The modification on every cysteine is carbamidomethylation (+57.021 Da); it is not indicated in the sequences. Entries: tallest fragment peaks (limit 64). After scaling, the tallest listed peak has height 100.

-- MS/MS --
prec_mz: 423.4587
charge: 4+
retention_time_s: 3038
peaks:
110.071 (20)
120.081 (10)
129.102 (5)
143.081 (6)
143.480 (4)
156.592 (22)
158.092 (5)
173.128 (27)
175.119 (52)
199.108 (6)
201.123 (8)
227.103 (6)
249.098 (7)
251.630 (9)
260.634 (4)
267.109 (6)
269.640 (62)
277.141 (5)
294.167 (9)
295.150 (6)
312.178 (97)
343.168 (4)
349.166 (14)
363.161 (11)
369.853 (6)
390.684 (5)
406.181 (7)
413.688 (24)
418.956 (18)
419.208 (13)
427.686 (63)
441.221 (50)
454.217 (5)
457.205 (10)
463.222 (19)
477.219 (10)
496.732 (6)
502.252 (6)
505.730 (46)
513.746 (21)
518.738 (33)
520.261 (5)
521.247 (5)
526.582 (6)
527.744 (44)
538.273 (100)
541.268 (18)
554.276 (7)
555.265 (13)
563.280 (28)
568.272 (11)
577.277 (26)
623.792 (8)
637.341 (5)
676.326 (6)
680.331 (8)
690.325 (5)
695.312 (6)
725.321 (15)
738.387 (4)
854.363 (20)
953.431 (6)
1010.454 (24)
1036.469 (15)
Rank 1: LSMIIEEVTVPEHR plus a calcium ion in place of two protons (+37.947 Da), site not determined
How sure: highly likely
From protein: Condensin complex subunit capg-1 (capg-1, G5EFJ4); Location: 140-153; Measured neutral mass: 1689.806 Da
Assigned peaks:
110.071,H immonium
156.592,y2++
158.092,y1-NH3
173.128,a2
175.119,y1
199.108,int(PE-CO)
201.123,b2
227.103,int(PE)
249.098,int(EH-H2O)
260.634,y4-H2O++
267.109,int(EH)
269.640,y4++
294.167,y2-H2O
295.150,y2-NH3
312.178,y2
418.956,precursor-H2O++++
419.208,precursor-H2O++++ iso1
441.221,y3
520.261,y4-H2O
521.247,y4-NH3
526.582,y13+++
538.273,y4
623.792,y10++
637.341,y5
680.331,y11++
725.321,b6
738.387,y6
854.363,b7
953.431,b8
1036.469,b9-H2O

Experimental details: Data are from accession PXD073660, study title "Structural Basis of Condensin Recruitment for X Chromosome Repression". Sample origin: Caenorhabditis elegans. Recorded for this sample: treatment: BS3 cross-linking; dose: 0.5 mM BS3; extract: in-gel trypsin digest of cross-linked bands. Protein digestion was performed with trypsin. Acquisition was done on Orbitrap Ascend.